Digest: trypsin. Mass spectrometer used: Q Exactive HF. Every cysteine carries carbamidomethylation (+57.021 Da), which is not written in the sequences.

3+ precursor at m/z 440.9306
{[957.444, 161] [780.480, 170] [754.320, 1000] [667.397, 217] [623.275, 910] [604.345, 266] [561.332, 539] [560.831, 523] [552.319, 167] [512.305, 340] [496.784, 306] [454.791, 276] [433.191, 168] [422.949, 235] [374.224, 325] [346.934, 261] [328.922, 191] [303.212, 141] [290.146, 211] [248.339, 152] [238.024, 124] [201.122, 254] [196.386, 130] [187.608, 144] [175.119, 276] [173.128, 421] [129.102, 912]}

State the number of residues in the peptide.
It has 11 residues.

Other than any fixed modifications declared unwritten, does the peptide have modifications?
No modifications to list.

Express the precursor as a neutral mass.
1319.770 Da, the result of (m/z minus 1.00728) times 3.

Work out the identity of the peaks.
- 303.21: y(2)
- 667.40: y(5)
- 780.48: y(6)
- 454.79: y(7)²⁺
- 512.31: y(8)²⁺
- 560.83: y(9)²⁺
- 374.22: y(9)³⁺
- 604.35: y(10)²⁺
- 201.12: b(2)
- 129.10: y(1)-H2O
- 552.32: y(9)-NH3²⁺
- 173.13: a(2)
- 561.33: y(9)²⁺ 13C

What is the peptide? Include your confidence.
ISPDKLNHIRK
P(correct): 0.99